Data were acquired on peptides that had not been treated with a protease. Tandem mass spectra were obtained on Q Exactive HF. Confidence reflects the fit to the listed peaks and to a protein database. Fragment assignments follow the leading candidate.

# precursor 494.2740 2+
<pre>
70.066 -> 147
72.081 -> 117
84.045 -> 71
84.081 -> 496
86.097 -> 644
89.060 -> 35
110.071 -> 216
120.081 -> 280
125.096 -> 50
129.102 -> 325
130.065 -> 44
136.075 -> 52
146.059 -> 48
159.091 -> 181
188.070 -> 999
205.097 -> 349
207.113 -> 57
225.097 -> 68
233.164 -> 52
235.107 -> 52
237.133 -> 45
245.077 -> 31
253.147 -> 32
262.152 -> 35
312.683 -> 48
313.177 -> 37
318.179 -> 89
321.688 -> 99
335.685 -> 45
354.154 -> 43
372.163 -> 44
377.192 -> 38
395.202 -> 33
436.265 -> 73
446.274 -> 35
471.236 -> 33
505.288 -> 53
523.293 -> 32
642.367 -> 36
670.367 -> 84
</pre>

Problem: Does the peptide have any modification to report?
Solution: No, none.

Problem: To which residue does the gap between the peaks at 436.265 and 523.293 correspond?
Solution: The observed gap, 87.028, agrees with the residue mass of serine (S), 87.032.

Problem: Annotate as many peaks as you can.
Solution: {"72.08": "V immonium", "84.08": "K-NH3 immonium", "86.10": "L/I immonium", "110.07": "H immonium", "120.08": "F immonium", "159.09": "W immonium", "205.10": "y1", "207.11": "internal-SF-CO", "225.10": "internal-HS", "235.11": "internal-SF", "237.13": "internal-VH", "253.15": "b5-H2O^2", "262.15": "b5^2", "318.18": "y2", "335.69": "b6^2", "354.15": "internal-HSF-H2O", "372.16": "internal-HSF", "395.20": "internal-AVHS", "436.27": "b4", "471.24": "internal-VHSF", "505.29": "b5-H2O", "523.29": "b5", "642.37": "a6", "670.37": "b6"}

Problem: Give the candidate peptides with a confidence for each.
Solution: KAVHSFLW, 0.95

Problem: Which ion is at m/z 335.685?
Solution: The signal at m/z 335.685 corresponds to b6^2, namely the first 6 residues (KAVHSF), charge 2+.